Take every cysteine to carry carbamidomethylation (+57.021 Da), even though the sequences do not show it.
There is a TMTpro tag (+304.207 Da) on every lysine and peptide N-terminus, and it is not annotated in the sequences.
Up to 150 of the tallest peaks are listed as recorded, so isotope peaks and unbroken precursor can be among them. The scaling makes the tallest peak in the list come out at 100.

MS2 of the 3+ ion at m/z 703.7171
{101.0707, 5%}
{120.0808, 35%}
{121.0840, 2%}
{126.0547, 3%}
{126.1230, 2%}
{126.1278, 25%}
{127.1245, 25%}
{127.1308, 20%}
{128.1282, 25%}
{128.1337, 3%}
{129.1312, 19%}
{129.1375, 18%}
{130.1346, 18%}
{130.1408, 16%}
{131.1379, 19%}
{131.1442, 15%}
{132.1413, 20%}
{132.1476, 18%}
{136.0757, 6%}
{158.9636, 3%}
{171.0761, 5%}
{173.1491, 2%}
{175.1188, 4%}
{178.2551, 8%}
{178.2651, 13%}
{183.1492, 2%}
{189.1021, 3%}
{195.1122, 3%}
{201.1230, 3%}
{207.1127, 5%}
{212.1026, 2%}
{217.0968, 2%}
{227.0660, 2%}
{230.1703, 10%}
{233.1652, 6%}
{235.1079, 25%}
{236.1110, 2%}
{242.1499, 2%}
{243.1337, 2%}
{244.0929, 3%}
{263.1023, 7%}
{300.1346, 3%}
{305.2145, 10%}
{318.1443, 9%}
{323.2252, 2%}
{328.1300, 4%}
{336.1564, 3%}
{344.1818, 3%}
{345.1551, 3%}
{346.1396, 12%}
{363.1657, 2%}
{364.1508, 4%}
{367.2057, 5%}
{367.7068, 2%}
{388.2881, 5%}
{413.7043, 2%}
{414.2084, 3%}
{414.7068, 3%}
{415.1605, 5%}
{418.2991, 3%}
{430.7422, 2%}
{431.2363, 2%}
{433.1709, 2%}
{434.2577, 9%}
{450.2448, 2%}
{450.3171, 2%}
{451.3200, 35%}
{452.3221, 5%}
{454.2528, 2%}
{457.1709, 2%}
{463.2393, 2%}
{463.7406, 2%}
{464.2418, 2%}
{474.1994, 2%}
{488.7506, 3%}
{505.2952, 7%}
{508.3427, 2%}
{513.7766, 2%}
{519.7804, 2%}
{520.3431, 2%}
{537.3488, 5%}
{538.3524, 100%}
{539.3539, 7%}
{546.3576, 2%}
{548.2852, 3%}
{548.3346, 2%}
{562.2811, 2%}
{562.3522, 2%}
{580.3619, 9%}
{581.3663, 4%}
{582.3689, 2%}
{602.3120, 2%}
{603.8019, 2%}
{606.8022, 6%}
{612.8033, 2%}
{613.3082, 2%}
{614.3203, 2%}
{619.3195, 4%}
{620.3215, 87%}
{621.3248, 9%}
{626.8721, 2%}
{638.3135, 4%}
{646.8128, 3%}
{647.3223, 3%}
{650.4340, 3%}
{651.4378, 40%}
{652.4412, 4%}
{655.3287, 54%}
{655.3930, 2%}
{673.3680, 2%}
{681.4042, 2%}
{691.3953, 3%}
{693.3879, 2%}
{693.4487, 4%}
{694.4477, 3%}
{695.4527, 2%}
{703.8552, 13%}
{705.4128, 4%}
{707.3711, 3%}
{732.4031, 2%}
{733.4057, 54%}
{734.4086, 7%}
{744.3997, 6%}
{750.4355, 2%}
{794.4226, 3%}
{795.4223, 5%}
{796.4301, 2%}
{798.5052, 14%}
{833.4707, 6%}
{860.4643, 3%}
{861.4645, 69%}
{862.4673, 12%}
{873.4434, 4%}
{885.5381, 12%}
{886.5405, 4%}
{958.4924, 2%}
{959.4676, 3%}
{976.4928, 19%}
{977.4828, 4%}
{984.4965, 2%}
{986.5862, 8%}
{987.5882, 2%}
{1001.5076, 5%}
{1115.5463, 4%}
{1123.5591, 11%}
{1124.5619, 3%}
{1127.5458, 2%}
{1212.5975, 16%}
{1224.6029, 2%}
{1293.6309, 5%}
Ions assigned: immonium Q = 101.07 | immonium F = 120.08 | immonium F+i = 121.08 | reporter = 126.12 | reporter = 126.13 | reporter = 127.12 | reporter = 127.13 | reporter = 128.13 | reporter = 128.13 | reporter = 129.13 | reporter = 129.14 | reporter = 130.13 | reporter = 130.14 | reporter = 131.14 | reporter = 131.14 | reporter = 132.14 | reporter = 132.15 | internal IS = 201.12 | internal SF-CO = 207.11 | internal SF-H2O = 217.10 | internal SF = 235.11 | internal SF+i = 236.11 | internal IQ = 242.15 | internal QN(deam) = 244.09 | internal N(deam)F = 263.10 | cleaved tag = 305.21 | internal FTS-H2O = 318.14 | internal FTS = 336.16 | internal N(deam)FT-H2O = 346.14 | internal N(deam)FT = 364.15 | b_1 = 434.26 | y_1 = 451.32 | y_1+i = 452.32 | b_2 = 505.30 | y_2-H2O = 520.34 | y_2 = 538.35 | y_2+i = 539.35 | b_3-H2O = 602.31 | b_3 = 620.32 | b_3+i = 621.32 | y_3 = 651.44 | y_3+i = 652.44 | a_4 = 705.41 | b_4 = 733.41 | b_4+i = 734.41 | y_11-NH3^2 = 794.42 | y_4 = 798.51 | a_5 = 833.47 | b_5 = 861.46 | b_5+i = 862.47 | y_5 = 885.54 | y_5+i = 886.54 | b_6-NH3 = 959.47 | b_6 = 976.49 | y_6 = 986.59 | y_6+i = 987.59 | b_7 = 1123.56 | b_7+i = 1124.56 | b_8 = 1224.60 | b_9-H2O = 1293.63
Leading candidate: EADIQN(deam)FTSFISK
Estimated confidence: near certain
Elemental formula: C83[13C]14H151N17[15N]4O30
Error: +0.4 ppm
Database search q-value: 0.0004
Source protein: Enoyl-CoA delta isomerase 1, mitochondrial (Eci1, P42125)
Residues the ladder does not order: none

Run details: Sample: Mus musculus. Recorded for this sample: material: heart. The protease here was trypsin. Measured on Orbitrap Fusion Lumos (HCD).